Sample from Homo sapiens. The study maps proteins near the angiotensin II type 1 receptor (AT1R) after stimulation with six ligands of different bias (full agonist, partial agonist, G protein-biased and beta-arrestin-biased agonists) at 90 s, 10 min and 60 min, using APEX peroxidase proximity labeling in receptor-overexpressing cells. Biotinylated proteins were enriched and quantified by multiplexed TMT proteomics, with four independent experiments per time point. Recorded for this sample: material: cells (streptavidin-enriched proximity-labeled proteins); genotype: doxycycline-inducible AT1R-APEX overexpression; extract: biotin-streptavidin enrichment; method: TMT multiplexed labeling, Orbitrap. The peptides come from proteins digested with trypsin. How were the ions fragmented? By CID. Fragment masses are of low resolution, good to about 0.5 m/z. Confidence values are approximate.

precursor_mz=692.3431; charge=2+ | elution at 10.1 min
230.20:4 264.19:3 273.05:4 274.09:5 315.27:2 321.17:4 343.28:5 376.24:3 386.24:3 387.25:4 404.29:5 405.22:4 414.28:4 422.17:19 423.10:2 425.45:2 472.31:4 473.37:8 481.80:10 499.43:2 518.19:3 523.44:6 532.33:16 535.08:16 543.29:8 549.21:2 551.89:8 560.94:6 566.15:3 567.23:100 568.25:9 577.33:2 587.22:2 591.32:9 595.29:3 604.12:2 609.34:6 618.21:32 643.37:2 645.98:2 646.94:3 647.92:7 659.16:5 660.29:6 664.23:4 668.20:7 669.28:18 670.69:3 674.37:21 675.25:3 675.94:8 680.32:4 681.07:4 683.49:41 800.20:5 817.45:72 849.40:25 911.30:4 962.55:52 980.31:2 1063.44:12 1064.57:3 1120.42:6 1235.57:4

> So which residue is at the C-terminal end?
Residue: methionine (M).

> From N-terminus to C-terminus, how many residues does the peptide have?
A total of 11 residues.

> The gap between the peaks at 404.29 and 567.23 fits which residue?
Delta = 162.94; match: tyrosine (Y) (residue mass 163.06).

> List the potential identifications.
(tmt)-SSYPGQITGNM, 99%

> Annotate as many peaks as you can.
[(264.19, "y2"), (321.17, "y3"), (376.24, "a2"), (386.24, "b2-H2O"), (404.29, "b2"), (422.17, "y4"), (423.10, "y4 M+1"), (518.19, "y5-NH3"), (535.08, "y5"), (549.21, "b3-H2O"), (567.23, "b3"), (568.25, "b3 M+1"), (664.23, "b4"), (683.49, "parent-H2O(2+)"), (817.45, "y8"), (849.40, "b6"), (962.55, "b7"), (980.31, "y9"), (1063.44, "b8"), (1064.57, "b8 M+1"), (1120.42, "b9")]

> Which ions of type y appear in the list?
y2, y3, y4, y5, y8 and y9.